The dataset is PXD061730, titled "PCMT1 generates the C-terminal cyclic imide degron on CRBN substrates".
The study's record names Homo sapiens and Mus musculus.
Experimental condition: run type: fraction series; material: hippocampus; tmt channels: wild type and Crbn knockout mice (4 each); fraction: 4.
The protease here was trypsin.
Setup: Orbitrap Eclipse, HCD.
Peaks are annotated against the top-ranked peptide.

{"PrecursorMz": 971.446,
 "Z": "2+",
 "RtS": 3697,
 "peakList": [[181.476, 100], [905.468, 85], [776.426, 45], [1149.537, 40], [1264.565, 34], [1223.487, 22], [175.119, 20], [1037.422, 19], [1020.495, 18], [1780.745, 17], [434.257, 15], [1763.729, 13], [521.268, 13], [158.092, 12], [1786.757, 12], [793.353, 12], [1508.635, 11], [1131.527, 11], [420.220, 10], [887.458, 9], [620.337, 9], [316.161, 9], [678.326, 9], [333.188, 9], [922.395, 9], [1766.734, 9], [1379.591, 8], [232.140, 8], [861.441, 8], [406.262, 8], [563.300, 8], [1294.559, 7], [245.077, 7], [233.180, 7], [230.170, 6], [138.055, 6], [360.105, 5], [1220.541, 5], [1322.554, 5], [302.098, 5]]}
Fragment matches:
y1 +R	175.119
y2 +G	232.140
y3 +T	333.188
y4 +S	420.220
y5 +T	521.268
y6 +V	620.337
y8 +GV	776.426
y9 +E	905.468
y10 +D	1020.495
y11 +E	1149.537
y12 +D	1264.565
y13 +D	1379.591
y14 +E	1508.635
b1 +[TMTpro]-E	434.257
b2 +E	563.300
b3 +D	678.326
b4 +D	793.353
b5 +E	922.395
b6 +D	1037.422
b8 +EG	1223.487
b9 +V	1322.554
y1-17	158.092
y3-17	316.161
y9-18	887.458
y11-18	1131.527
a1	406.262
a9	1294.559
ED internal	245.077
DEG internal	302.098
EDD internal	360.105
Ranked matches:
#1 [TMTpro]-EEDDEDEGVVTSTGR (0.99)
Modifications: a TMTpro tag on the N-terminus
Calculated monoisotopic mass: 1940.8772 Da
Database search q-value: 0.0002
Taxon: Mus musculus
Residues whose order the peaks leave open: none